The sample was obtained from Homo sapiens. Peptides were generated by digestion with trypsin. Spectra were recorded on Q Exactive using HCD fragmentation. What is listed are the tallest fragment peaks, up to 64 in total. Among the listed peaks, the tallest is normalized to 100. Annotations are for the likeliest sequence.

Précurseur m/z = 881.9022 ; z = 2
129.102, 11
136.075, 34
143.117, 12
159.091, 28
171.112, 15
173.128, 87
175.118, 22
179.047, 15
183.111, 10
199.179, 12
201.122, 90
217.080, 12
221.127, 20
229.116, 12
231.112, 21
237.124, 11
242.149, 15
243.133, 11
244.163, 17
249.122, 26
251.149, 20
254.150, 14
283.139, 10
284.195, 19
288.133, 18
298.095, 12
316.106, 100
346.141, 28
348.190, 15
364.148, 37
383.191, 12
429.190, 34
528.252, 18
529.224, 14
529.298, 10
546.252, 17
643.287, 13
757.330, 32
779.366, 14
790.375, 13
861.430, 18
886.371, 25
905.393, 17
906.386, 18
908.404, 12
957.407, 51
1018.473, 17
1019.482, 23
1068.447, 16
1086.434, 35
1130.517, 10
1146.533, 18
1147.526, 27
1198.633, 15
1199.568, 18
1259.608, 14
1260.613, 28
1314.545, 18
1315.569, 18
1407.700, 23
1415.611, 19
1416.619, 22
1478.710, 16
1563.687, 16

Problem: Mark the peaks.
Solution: 179.05 y1, 316.11 y2, 429.19 y3, 528.25 y4, 643.29 y5, 757.33 y6, 886.37 y7, 957.41 y8, 1086.43 y9, 1314.55 y11, 1415.61 y12, 201.12 b2, 348.19 b3, 298.10 y2-H2O, 1068.45 y9-H2O, 183.11 b2-H2O, 546.25 b5-H2O, 173.13 a2, 217.08 int. TD, 221.13 int. FT-CO, 229.12 int. DL, 231.11 int. FT-H2O, 243.13 int. LE, 249.12 int. FT, 251.15 int. LH, 346.14 int. FTD-H2O, 364.15 int. FTD, 1416.62 y12 13C

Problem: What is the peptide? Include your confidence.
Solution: SLFTDLEAENDVLHC(+57.02) (confidence 99%)

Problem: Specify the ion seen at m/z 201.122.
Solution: What appears at m/z 201.122 is b2, namely the first 2 residues (SL), charge 1+.

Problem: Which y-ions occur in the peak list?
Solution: y1, y2, y3, y4, y5, y6, y7, y8, y9, y11 and y12.